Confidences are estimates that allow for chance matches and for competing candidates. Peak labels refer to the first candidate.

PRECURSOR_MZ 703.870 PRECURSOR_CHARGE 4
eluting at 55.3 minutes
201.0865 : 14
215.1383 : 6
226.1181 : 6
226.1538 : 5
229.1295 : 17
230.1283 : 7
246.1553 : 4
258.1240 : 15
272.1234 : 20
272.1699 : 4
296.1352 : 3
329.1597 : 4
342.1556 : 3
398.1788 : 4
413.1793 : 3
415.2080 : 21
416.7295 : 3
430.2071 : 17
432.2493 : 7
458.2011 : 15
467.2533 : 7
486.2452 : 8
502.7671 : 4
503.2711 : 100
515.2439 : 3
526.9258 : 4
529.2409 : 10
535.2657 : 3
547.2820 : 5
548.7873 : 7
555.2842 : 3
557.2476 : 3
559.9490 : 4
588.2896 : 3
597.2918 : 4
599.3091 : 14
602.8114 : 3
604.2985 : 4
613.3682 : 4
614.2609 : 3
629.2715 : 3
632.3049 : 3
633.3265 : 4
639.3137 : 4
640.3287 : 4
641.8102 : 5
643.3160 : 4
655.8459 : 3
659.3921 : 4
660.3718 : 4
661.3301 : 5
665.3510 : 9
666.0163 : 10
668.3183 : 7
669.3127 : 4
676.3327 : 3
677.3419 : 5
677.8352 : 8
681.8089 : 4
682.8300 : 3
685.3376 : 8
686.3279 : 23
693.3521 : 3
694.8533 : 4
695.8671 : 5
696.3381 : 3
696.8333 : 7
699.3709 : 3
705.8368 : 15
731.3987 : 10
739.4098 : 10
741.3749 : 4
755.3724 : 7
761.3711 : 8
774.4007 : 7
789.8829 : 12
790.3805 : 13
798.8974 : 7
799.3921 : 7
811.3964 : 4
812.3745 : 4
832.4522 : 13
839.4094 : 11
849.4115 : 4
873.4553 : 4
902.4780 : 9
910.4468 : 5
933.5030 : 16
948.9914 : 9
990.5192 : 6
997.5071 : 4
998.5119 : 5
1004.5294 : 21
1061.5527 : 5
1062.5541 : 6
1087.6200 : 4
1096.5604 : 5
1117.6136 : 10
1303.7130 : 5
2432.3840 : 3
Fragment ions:
272.1234  int. PSS
342.1556  b2
416.7295  y7++
432.2493  y3
467.2533  y8++
502.7671  y9++
515.2439  int. PSSTAA
547.2820  y4
557.2476  b4
597.2918  b11-H2O++
614.2609  b5
641.8102  b12++
660.3718  y5
668.3183  b13-H2O++
677.3419  b13++
696.8333  b14-H2O++
699.3709  parent-H2O++++
705.8368  b14++
731.3987  y6
755.3724  b15++
789.8829  b16-H2O++
790.3805  b16-NH3++
798.8974  b16++
799.3921  b16++ 13C
832.4522  y7
839.4094  b7
873.4553  y26+++
933.5030  y8
1004.5294  y9
1117.6136  y10
1303.7130  y12
Rank 1: (+57.02)-HFNTGPKPSSTAAGVSVIATTALDKER
Est. probability: 0.50
Also possible: H(+57.02)FNTGPKPSSTAAGVSVIATTALDKER (prob. 0.35)
Protein: Serine/threonine-protein kinase DCLK1 (Dclk1, Q9JLM8)
Taxon: Mus musculus

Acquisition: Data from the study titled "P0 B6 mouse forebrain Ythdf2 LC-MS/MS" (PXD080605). Taxonomy: Mus musculus. Proteins were cut into peptides with trypsin. Fragmentation was carried out by HCD, with Q Exactive Plus as the instrument.